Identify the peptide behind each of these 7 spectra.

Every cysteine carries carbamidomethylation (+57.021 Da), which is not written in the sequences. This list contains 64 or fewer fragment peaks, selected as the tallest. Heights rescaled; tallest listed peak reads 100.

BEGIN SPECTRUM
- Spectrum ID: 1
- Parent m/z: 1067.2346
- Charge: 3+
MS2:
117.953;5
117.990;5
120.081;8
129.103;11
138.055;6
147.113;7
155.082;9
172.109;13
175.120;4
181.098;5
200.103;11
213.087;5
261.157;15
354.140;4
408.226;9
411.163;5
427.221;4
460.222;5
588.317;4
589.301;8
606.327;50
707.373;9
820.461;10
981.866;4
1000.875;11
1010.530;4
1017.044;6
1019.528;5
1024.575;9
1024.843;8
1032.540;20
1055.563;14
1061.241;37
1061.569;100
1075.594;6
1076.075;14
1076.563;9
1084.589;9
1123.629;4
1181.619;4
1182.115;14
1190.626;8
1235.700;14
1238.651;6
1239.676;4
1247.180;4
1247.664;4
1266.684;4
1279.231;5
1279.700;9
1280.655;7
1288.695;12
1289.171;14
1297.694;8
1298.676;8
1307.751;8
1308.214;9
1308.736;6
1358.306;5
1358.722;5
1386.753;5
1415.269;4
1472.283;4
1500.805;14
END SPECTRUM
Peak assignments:
- y1 +K, 147.11
- y2 +N, 261.16
- y3 +F, 408.23
- y5 +PT, 606.33
- y6 +T, 707.37
- y7 +L, 820.46
- y9 +PD, 1032.54
- y18++, 1017.04
- y22++, 1235.70
- y23++ +S, 1279.23
- y26++ +GTG, 1386.75
- y27++ +G, 1415.27
- y29++ +GG, 1472.28
- y29+++, 981.87
- y30++ +G, 1500.81
- y30+++, 1000.88
- b2 +QA, 200.10
- b15, 1238.65
- b23++, 1084.59
- b25++ +PD, 1190.63
- b26++ +L, 1247.18
- b27++ +T, 1297.69
- y1-H2O, 129.10
- y5-H2O, 588.32
- y5-NH3, 589.30
- b5-NH3, 354.14
- b6-NH3, 411.16
- b22-NH3++, 1019.53
- b23-H2O++, 1075.59
- b23-NH3++, 1076.08
- b25-H2O++, 1181.62
- b25-NH3++, 1182.12
- b27-H2O++, 1288.70
- b27-NH3++, 1289.17
- a2, 172.11
- parent-H2O+++, 1061.24
- parent-NH3+++, 1061.57
- int(PD), 213.09
- int(PDLT), 427.22
- int(PTFN), 460.22
- imm. F, 120.08
Call: QAGGGGGTGSPKLVALRLEMSSLPDLTPTFNK
Match confidence: highly likely, 90%
Modifications: none
Molecular formula: C139H231N39O45S
Measured neutral mass: 3198.682 Da
Stretches of unproven order: Q1-A2, G7-G9, P11-V14, L16-L23, P24-D25, P28-T29

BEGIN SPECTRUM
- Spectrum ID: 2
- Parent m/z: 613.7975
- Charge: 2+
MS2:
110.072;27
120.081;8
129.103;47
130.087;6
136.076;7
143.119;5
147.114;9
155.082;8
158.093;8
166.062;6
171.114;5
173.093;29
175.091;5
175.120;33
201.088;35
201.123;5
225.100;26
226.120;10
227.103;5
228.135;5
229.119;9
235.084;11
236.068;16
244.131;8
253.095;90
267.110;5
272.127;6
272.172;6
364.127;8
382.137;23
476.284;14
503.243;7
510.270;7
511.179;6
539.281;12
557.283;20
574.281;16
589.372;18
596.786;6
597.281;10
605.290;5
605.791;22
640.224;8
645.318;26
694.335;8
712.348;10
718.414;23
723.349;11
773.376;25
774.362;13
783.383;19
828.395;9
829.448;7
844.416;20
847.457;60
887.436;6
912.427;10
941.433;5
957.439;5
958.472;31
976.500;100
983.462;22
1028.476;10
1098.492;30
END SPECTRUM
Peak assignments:
- y1 +K, 147.11
- y4 +SNK, 476.28
- y8, 983.46
- y9 +D, 1098.49
- b2 +KD, 244.13
- y1-H2O, 129.10
- y1-NH3, 130.09
- b2-H2O, 226.12
- b2-NH3, 227.10
- parent-NH3++, 605.29
- imm. F, 120.08
Call: KDEFACSNKK
Match confidence: highly likely, 90%
Modifications: only the fixed ones
Molecular formula: C51H83N15O18S
Measured neutral mass: 1225.580 Da
Stretches of unproven order: E3-C6, S7-K9

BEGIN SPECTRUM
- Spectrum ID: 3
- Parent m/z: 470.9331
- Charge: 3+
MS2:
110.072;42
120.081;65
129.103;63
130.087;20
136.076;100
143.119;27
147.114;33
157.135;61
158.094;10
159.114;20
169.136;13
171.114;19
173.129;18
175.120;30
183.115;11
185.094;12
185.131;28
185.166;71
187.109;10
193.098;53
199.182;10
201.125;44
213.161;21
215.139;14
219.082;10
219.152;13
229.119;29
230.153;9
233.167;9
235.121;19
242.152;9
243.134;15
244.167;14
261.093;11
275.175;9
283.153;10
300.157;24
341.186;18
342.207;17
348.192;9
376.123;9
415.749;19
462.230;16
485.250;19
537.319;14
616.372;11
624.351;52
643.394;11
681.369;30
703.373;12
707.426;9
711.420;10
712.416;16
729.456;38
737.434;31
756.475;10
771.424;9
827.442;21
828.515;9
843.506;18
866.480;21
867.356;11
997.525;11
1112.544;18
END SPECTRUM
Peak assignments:
- y1 +K, 147.11
- y6, 771.42
- b2 +VA, 171.11
- y1-H2O, 129.10
- y1-NH3, 130.09
- a2, 143.12
- imm. H, 110.07
Call: VADLLQHINLM[Oxidation]K
Match confidence: highly likely, 90%
Modifications: oxidation on M11
Molecular formula: C62H107N17O18S
Measured neutral mass: 1409.777 Da
Stretches of unproven order: V1-A2, D3-Q6, H7-M11

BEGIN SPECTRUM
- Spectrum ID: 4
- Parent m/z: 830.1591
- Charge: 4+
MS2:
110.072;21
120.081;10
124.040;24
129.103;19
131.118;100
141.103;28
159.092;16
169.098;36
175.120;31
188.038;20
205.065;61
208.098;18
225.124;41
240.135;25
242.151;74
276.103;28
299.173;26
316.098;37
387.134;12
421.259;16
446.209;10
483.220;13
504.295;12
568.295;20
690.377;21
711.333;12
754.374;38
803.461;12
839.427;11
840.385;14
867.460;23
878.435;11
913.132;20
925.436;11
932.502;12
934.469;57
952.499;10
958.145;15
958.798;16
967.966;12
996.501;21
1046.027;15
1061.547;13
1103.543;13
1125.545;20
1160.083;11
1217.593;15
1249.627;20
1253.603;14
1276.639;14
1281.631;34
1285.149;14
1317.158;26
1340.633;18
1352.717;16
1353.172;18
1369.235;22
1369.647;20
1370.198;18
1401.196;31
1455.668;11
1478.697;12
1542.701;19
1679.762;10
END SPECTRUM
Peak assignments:
- y1 +R, 175.12
- y3 +FV, 421.26
- y4 +M[Oxidation], 568.30
- y5 +W, 754.37
- y6 +L, 867.46
- y7 +E, 996.50
- y8 +E, 1125.55
- y9 +Q, 1253.60
- y10 +S, 1340.63
- y11 +D, 1455.67
- y12 +S, 1542.70
- y13 +H, 1679.76
- y13++, 840.39
- y15++ +GL, 925.44
- y17++ +KI, 1046.03
- y18++ +D, 1103.54
- y19++ +L, 1160.08
- y20++ +D, 1217.59
- y22++ +GA, 1281.63
- y23++ +A, 1317.16
- y23+++, 878.44
- y25++ +PA, 1401.20
- y25+++, 934.47
- y26+++ +A, 958.15
- b2 +LQ, 242.15
- b3 +G, 299.17
- b4 +M[Oxidation], 446.21
- y4-CH4SO, 504.30
- y5-CH4SO, 690.38
- y6-CH4SO, 803.46
- y7-CH4SO, 932.50
- y8-CH4SO, 1061.55
- y10-CH4SO, 1276.64
- y12-CH4SO, 1478.70
- y22-CH4SO++, 1249.63
- y23-CH4SO++, 1285.15
- b2-NH3, 225.12
- int(AP-CO), 141.10
- int(AP), 169.10
- int(GM[Oxidation]), 205.07
- int(APA), 240.14
- int(GM[Oxidation]A), 276.10
- int(PAAGAD), 483.22
- imm. H, 110.07
- imm. F, 120.08
- imm. W, 159.09
Call: LQGM[Oxidation]APAAGADLDKIGLHSDSQEELWM[Oxidation]FVR
Match confidence: almost certain, 99%
Modifications: oxidation on M4 and oxidation on M27
Molecular formula: C144H225N39O47S2
Measured neutral mass: 3316.607 Da
Stretches of unproven order: L1-Q2, P6-A7, G9-A10, K14-I15, G16-L17, F28-V29

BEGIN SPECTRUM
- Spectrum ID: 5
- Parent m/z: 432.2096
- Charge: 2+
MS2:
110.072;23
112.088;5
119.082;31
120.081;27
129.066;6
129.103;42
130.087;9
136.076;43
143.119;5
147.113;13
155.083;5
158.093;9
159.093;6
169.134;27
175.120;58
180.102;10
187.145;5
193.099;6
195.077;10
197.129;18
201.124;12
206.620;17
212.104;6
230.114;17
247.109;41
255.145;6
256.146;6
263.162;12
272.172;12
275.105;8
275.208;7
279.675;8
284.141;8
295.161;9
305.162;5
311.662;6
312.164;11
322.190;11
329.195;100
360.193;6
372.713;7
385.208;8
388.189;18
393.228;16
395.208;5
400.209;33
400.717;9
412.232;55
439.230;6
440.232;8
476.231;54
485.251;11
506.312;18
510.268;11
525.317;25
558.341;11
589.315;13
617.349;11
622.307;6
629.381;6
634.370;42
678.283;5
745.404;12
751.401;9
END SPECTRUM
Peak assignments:
- y1 +R, 175.12
- y2 +P, 272.17
- y3 +G, 329.20
- y4 +M[Oxidation], 476.23
- y5 +L, 589.32
- y5++, 295.16
- b2 +[Gln->pyro-Glu]-QY, 275.11
- b3 +L, 388.19
- y1-NH3, 158.09
- y2-NH3, 255.15
- y4-CH4SO, 412.23
- y5-CH4SO, 525.32
- y5-CH4SO++, 263.16
- a2, 247.11
- a3, 360.19
- parent-CH4SO++, 400.21
- imm. R-NH3, 112.09
- imm. Y, 136.08
Call: [Gln->pyro-Glu]-QYLM[Oxidation]GPR
Match confidence: almost certain, 99%
Modifications: cyclisation to pyroglutamate on the N-terminus and oxidation on M4
Molecular formula: C38H58N10O11S
Measured neutral mass: 862.405 Da
Stretches of unproven order: Q1-Y2

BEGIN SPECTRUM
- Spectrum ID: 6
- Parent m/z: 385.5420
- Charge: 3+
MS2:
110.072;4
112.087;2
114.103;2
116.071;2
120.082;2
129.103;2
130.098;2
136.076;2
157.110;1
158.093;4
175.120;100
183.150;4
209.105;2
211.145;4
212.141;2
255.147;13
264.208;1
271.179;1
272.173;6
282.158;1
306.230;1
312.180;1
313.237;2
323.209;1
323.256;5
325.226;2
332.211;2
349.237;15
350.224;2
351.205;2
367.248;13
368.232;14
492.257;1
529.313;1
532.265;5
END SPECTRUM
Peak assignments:
- y1 +R, 175.12
- y2 +H, 312.18
- y4 +GY, 532.27
- b2 +HA, 209.11
- y1-H2O, 157.11
- y1-NH3, 158.09
- b5-H2O, 492.26
- imm. H, 110.07
- imm. R-NH3, 112.09
- imm. Y, 136.08
Call: HALTSLGYHR
Match confidence: highly likely, 90%
Modifications: none
Molecular formula: C51H79N17O14
Measured neutral mass: 1153.604 Da
Stretches of unproven order: H1-A2, L3-L6, G7-Y8

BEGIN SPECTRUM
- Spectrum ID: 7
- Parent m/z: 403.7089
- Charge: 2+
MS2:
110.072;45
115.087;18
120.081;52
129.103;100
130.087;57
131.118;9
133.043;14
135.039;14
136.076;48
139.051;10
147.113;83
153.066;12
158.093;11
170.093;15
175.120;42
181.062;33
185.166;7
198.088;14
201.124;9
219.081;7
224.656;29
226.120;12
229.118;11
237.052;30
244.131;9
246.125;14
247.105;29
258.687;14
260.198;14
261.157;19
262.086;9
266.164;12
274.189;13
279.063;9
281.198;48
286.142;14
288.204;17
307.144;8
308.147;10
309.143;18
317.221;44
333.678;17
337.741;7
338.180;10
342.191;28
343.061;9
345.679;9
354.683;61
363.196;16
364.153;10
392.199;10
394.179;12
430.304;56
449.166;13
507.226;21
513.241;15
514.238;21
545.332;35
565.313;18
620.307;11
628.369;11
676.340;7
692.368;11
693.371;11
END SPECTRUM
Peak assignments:
- y1 +K, 147.11
- y2 +L, 260.20
- y3 +G, 317.22
- y4 +L, 430.30
- y5 +D, 545.33
- y6 +M[Oxidation], 692.37
- b2 +NM[Oxidation], 262.09
- y1-H2O, 129.10
- y1-NH3, 130.09
- y6-CH4SO, 628.37
- b2-CH4SO, 198.09
- int(DLG), 286.14
Call: NM[Oxidation]DLGLK
Match confidence: almost certain, 99%
Modifications: oxidation on M2
Molecular formula: C33H59N9O12S
Measured neutral mass: 805.403 Da
Stretches of unproven order: none

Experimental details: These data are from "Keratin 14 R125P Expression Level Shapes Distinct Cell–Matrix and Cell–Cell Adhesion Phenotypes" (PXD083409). Species of origin: Homo sapiens. Cells grown 72 h, crosslinked with DTBP, lysed in RIPA, cell bodies washed off, adhesion complexes scraped, acetone-precipitated, in-gel trypsin digested; nanoLC-MS/MS (UltiMate 3000, Q Exactive HF, 60 min gradient), Mascot/Scaffold spectral counting. Cleavage enzyme: trypsin. Spectra from Q Exactive HF.